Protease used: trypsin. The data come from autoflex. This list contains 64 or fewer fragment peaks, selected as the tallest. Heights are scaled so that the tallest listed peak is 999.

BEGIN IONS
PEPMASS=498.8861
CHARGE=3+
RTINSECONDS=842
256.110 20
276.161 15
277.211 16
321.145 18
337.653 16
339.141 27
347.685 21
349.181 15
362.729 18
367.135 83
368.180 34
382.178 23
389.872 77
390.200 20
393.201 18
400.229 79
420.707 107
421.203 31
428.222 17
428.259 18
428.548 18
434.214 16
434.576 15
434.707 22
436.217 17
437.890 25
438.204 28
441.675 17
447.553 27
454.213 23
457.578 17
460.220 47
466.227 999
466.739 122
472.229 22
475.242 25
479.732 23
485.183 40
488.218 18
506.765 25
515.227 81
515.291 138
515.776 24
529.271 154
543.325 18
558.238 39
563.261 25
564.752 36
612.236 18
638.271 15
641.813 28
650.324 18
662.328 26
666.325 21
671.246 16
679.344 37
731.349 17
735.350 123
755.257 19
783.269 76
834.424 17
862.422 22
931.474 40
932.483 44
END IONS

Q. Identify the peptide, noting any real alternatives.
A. {"GGDHVPVS(ph)HEQPR": "99%"}

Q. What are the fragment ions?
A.
- 400.229: y(3)
- 529.271: y(4)
- 666.325: y(5)
- 515.227: y(8)++
- 564.752: y(9)++
- 367.135: b(4)
- 563.261: b(6)
- 662.328: b(7)
- 612.236: b(11)++
- 735.350: y(6)-H3PO4
- 368.180: y(6)-H3PO4++
- 834.424: y(7)-H3PO4
- 931.474: y(8)-H3PO4
- 515.776: y(9)-H3PO4++
- 641.813: y(11)-H3PO4++
- 731.349: b(8)-H3PO4
- 434.707: b(9)-H3PO4++
- 339.141: a(4)
- 466.227: precursor-H3PO4+++
- 932.483: y(8)-H3PO4 isotope

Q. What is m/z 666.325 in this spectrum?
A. That peak, m/z 666.325, is y(5): the last 5 residues (HEQPR), charge 1+.

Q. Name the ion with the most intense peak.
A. The ion at m/z 466.227 is precursor-H3PO4+++, corresponding to the whole peptide after loss of phosphoric acid.

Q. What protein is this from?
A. Solute carrier family 38 member 10 (SLC38A10, Q9HBR0), residues 990 to 1002.